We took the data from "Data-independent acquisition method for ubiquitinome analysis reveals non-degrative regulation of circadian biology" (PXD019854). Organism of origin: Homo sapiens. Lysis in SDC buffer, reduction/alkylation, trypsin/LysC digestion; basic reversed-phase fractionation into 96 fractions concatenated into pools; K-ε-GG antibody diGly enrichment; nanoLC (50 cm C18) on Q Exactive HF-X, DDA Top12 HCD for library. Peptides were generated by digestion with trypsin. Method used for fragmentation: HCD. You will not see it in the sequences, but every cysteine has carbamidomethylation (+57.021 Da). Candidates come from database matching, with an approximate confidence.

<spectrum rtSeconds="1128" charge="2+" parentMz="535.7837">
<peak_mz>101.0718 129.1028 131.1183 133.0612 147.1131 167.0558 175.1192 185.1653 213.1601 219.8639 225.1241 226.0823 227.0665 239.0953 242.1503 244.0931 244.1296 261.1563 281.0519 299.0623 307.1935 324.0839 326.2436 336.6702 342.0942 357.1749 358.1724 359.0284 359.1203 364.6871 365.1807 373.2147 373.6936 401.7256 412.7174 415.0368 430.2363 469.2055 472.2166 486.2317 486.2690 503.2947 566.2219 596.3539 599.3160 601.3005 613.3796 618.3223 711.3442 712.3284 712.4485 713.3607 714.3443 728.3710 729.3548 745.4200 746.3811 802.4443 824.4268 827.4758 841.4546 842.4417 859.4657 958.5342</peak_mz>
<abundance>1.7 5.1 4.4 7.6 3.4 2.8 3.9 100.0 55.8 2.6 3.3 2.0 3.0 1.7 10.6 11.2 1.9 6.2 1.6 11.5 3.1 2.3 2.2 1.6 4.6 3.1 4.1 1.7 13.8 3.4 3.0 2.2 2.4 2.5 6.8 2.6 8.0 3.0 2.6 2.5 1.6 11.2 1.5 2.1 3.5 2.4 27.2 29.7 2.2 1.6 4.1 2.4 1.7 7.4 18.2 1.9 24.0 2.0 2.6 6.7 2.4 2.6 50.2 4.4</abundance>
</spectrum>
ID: DQDVPVK(gg)R (almost certain)
Modifications: a diglycine remnant of ubiquitin on K7 | Intensity explained: 16% | Protein match: Protocadherin Fat 1 (FAT1, Q14517) | Protein positions: 1536-1543 | Measured neutral mass: 1069.553 Da | Stretches of unproven order: D1-Q2, P5-K7
Explained peaks: immonium Q 101.0718, y(1) 175.1192, b(2)-H2O 226.0823, b(2)-NH3 227.0665, b(2) 244.0931, y(4)^2 307.1935, b(3)-NH3 342.0942, b(3) 359.1203, y(4)-NH3 596.3539, y(4) 613.3796, y(5) 712.4485, y(6) 827.4758